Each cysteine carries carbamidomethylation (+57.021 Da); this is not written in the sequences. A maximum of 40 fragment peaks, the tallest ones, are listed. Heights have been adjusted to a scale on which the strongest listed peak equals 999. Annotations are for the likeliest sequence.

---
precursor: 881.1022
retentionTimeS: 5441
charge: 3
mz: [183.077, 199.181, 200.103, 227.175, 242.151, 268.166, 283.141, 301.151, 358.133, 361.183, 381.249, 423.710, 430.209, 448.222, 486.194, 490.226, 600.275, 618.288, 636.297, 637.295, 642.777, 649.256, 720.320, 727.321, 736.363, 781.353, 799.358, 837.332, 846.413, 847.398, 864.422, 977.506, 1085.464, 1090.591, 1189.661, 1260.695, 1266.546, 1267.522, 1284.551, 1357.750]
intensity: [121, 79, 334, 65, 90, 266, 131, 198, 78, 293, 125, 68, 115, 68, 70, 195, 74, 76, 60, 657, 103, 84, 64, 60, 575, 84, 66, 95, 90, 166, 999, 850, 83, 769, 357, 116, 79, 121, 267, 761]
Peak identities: y7 (864.422), y8 (977.506), y9 (1090.591), y12 (1357.750), y5 (637.295), y6 (736.363), y10 (1189.661), b2 (200.103), y3 (361.183), b11 (1284.551), internal PAV (268.166), b3 (301.151), y4 (490.226), y7-NH3 (847.398), b3-H2O (283.141), internal PAVL (381.249), b11-NH3 (1267.522), b2-NH3 (183.077), y11 (1260.695), b4-H2O (430.209), y7-H2O (846.413), internal IQ (242.151), b7-H2O (781.353), internal LI-CO (199.181), b11-H2O (1266.546), internal QDN (358.133), b6-H2O (618.288), internal QDNQ (486.194), b4 (448.222), y7-H2O++ (423.710), b7 (799.358), internal LI (227.175), b6 (636.297)
Peptide call: AQTFSTYQDNQPAVLIQVFEGER, 99%
Formula: C117H177N31O39 | Theoretical neutral mass: 2640.2820 Da | Precursor error: +1.1 ppm | Share of listed intensity explained: 94% | Cleavages seen: 15 of 22 | Protein match: Molecular chaperones GRP78/BiP/KAR2, HSP70 superfamily (HSP, D7FQC8) | Organism: Ectocarpus siliculosus | Precursor neutral mass: 2640.285 Da

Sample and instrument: Biological source: Ectocarpus siliculosus. Digestion of the proteins employed trypsin. Note that the data were acquired on Q Exactive HF-X with HCD fragmentation.